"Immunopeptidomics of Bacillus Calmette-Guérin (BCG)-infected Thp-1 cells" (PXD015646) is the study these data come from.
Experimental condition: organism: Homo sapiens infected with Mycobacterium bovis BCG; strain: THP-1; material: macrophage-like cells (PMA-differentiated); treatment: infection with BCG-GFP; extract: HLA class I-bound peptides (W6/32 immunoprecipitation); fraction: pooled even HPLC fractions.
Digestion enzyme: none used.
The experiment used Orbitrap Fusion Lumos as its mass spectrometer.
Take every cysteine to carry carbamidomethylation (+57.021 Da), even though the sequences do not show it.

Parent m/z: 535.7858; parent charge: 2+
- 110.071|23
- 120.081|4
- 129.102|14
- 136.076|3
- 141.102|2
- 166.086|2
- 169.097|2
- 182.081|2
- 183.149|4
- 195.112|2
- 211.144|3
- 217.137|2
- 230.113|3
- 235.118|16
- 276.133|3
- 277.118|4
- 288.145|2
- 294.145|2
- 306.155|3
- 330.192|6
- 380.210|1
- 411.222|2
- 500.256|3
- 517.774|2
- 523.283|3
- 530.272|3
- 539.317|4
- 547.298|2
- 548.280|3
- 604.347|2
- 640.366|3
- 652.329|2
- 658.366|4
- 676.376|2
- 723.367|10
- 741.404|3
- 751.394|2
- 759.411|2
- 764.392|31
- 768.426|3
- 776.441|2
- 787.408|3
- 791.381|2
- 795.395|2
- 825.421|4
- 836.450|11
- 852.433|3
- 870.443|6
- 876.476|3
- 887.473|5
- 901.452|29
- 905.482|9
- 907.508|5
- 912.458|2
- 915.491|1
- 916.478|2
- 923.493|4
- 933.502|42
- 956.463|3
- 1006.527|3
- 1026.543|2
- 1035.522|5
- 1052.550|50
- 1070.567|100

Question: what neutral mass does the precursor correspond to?
1069.557 Da, i.e. (m/z − 1.00728) × 2.

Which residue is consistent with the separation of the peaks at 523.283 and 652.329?
gap=129.046; residue=glutamate (E); residue mass=129.043

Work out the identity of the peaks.
m/z 110.071: imm. H
m/z 120.081: imm. F
m/z 166.086: y1
m/z 235.118: b2
m/z 276.133: y2-H2O
m/z 277.118: y2-NH3
m/z 294.145: y2
m/z 330.192: b3-H2O
m/z 380.210: b7-H2O²⁺
m/z 411.222: int(PLAE)
m/z 523.283: y4
m/z 530.272: b5-H2O
m/z 539.317: int(PLAEK)
m/z 548.280: b5
m/z 640.366: int(PLAEKT)
m/z 652.329: y5
m/z 658.366: b6-H2O
m/z 676.376: b6
m/z 723.367: y6
m/z 759.411: b7-H2O
m/z 836.450: y7
m/z 887.473: b8-H2O
m/z 905.482: b8
m/z 915.491: y8-H2O
m/z 916.478: y8-NH3
m/z 933.502: y8
m/z 1070.567: prec

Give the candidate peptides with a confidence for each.
HPLAEKTQF, 99%

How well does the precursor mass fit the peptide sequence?
By calculation the m/z is 535.7851, which means an error of +1.3 ppm.

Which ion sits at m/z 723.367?
Peak at m/z 723.367, assigned y6: the last 6 residues (AEKTQF), charge 1+.

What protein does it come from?
S phase cyclin A-associated protein in the endoplasmic reticulum (SCAPER, Q9BY12, Homo sapiens), residues 338 to 346.